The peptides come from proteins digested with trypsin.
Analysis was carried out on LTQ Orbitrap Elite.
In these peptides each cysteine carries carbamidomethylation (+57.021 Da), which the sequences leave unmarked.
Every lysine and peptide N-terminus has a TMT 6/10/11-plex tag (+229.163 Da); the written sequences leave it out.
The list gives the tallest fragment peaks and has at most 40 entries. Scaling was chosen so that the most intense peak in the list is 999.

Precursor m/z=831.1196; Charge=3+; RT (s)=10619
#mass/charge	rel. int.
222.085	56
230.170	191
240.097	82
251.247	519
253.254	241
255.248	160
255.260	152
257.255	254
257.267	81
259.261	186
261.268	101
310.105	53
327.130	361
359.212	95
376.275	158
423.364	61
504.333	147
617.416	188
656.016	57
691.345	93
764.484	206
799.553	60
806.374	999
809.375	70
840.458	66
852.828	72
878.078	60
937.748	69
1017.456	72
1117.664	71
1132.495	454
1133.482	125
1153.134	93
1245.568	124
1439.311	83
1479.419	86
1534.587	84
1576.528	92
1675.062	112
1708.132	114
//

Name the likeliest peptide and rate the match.
Q[Deamidated]TSSGDPNDLIQQLFIQK (prob. 99%)

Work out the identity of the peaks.
- 230.170: cleaved tag
- 327.130: int. DPN
- 359.212: b1
- 376.275: y1
- 504.333: y2
- 617.416: y3
- 691.345: b5
- 764.484: y4
- 806.374: b6
- 1132.495: b9
- 1245.568: b10

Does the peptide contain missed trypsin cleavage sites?
Zero.

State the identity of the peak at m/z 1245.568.
m/z 1245.568, ion b10, the first 10 residues (QTSSGDPNDL), charge 1+.

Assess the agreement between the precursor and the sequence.
Since the calculated m/z is 831.1197, the error works out to -0.1 ppm.